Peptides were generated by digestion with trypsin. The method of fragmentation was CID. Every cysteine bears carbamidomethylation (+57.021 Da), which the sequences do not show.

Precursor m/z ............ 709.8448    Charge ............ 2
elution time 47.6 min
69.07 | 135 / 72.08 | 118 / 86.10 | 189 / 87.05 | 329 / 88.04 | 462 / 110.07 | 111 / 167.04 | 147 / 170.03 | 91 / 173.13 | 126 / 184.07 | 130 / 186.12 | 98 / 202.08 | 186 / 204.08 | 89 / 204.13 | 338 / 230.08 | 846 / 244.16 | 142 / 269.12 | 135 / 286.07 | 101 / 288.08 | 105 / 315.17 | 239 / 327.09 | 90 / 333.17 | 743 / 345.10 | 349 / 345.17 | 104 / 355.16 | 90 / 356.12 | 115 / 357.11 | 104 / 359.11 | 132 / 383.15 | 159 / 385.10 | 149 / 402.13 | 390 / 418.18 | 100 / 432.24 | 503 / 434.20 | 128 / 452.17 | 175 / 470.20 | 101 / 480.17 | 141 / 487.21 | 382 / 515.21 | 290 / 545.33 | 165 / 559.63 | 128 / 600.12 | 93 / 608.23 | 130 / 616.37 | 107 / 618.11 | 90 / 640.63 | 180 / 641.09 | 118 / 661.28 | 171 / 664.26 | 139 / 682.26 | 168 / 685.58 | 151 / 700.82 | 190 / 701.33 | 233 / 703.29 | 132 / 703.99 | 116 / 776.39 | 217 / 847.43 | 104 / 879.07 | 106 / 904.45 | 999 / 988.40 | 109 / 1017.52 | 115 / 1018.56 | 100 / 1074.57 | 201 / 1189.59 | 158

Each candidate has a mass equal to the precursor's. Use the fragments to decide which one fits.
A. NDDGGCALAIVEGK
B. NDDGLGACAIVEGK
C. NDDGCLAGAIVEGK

Best fit: B

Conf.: 90%
Interpreted peaks: 204.13 y(2) | 333.17 y(3) | 432.24 y(4) | 545.33 y(5) | 616.37 y(6) | 776.39 y(7) | 847.43 y(8) | 904.45 y(9) | 1017.52 y(10) | 1074.57 y(11) | 1189.59 y(12) | 230.08 b(2) | 345.10 b(3) | 402.13 b(4) | 515.21 b(5) | 186.12 y(2)-H2O | 315.17 y(3)-H2O | 327.09 b(3)-H2O | 385.10 b(4)-NH3 | 87.05 a(1) | 202.08 a(2) | 487.21 a(5) | 700.82 p-H2O++ | 701.33 p-NH3++ | 288.08 DDG internal | 72.08 Imm-V | 86.10 Imm-L/I | 88.04 Imm-D